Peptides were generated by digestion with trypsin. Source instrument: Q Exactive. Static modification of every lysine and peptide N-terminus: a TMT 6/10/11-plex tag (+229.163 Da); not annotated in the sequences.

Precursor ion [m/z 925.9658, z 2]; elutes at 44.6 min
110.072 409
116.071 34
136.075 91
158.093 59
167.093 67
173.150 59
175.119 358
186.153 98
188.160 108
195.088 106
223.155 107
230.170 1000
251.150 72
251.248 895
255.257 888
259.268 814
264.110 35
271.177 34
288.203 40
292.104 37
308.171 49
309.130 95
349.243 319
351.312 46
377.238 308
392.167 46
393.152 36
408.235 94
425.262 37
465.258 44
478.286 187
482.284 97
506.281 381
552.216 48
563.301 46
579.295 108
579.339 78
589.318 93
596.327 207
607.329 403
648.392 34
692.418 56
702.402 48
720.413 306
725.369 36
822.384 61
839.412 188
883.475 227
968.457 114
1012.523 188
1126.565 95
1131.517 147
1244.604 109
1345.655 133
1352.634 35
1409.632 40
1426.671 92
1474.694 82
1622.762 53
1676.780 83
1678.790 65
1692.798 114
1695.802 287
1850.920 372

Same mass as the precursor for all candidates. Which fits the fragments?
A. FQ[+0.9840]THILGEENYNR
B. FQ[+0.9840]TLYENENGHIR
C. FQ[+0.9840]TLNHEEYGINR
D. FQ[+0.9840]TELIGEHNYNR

(B)
Matching the b and y ions to the spectrum gives 8 for A, 20 for B, 10 for C and 8 for D.

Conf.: firm, 99%
Assigned peaks: 110.072 = immonium H | 136.075 = immonium Y | 158.093 = y1-NH3 | 167.093 = int(GH-CO) | 175.119 = y1 | 195.088 = int(GH) | 223.155 = int(HI-CO) | 230.170 = whole tag | 251.150 = int(HI) | 271.177 = y2-NH3 | 288.203 = y2 | 308.171 = int(GHI) | 309.130 = int(NGH) | 349.243 = a1 | 377.238 = b1 | 408.235 = y3-NH3 | 425.262 = y3 | 465.258 = y4-NH3 | 478.286 = a2 | 482.284 = y4 | 506.281 = b2 | 579.295 = y5-NH3 | 579.339 = a3 | 589.318 = b3-H2O | 596.327 = y5 | 607.329 = b3 | 692.418 = a4 | 702.402 = b4-H2O | 720.413 = b4 | 725.369 = y6 | 822.384 = y7-NH3 | 839.412 = y7 | 883.475 = b5 | 968.457 = y8 | 1012.523 = b6 | 1126.565 = b7 | 1131.517 = y9 | 1244.604 = y10 | 1345.655 = y11 | 1409.632 = b10-NH3 | 1426.671 = b10 | 1474.694 = y12 | 1850.920 = p